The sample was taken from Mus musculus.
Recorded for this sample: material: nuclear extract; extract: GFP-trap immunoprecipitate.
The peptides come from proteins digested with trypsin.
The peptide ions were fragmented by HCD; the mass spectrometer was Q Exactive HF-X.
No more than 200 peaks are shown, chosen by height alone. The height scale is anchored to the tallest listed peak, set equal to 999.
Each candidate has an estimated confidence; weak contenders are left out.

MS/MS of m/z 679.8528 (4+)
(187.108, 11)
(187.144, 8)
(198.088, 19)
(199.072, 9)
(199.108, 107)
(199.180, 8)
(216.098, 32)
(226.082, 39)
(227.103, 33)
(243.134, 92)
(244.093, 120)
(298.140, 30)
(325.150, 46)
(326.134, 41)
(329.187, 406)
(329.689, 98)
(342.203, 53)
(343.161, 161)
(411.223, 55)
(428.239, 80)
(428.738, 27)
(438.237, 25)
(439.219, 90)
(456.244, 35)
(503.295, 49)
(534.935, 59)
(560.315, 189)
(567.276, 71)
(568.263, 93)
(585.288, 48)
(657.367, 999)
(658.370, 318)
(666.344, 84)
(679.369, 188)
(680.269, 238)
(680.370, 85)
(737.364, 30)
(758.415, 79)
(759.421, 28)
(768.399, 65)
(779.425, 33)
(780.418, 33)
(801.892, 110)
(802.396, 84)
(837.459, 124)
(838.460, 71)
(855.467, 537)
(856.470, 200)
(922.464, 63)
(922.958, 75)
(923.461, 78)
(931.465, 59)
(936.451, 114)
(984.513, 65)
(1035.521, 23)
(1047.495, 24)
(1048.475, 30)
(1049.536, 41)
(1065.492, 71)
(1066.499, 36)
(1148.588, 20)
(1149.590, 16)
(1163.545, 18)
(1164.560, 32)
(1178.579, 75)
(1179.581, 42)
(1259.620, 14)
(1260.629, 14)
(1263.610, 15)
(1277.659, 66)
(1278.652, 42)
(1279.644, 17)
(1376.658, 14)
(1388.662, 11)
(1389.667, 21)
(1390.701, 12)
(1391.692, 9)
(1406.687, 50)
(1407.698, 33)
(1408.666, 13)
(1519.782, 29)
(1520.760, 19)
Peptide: QDVIEVIEKAHNNELEPTPGNTLR (fairly confident, 90%)
Modified residues: none
Elemental formula: C116H190N34O41
Matched intensity: 75%
Bonds covered: 10 of 23
Species: Mus musculus
Precursor neutral mass: 2715.382 Da
Stretches of unproven order: Q1-D2, V6-L15, N21-R24
Interpreted peaks:
- 503.295: y4
- 560.315: y5
- 657.367: y6
- 329.187: y6^2+
- 758.415: y7
- 855.467: y8
- 428.239: y8^2+
- 984.513: y9
- 244.093: b2
- 343.161: b3
- 456.244: b4
- 585.288: b5
- 931.465: b16^2+
- 837.459: y8-H2O
- 226.082: b2-H2O
- 325.150: b3-H2O
- 326.134: b3-NH3
- 438.237: b4-H2O
- 439.219: b4-NH3
- 567.276: b5-H2O
- 568.263: b5-NH3
- 666.344: b6-H2O
- 779.425: b7-H2O
- 780.418: b7-NH3
- 737.364: b13-NH3^2+
- 801.892: b14-NH3^2+
- 922.464: b16-H2O^2+
- 216.098: a2
- 199.108: PT internal
- 227.103: EP internal
- 243.134: IE internal
- 342.203: VIE internal
- 329.689: y6^2+ isotope
- 428.738: y8^2+ isotope
- 658.370: y6 isotope
- 759.421: y7 isotope
- 802.396: b14-NH3^2+ isotope
- 838.460: y8-H2O isotope
- 856.470: y8 isotope
- 922.958: b16-H2O^2+ isotope
- 923.461: b16-H2O^2+ 2nd isotope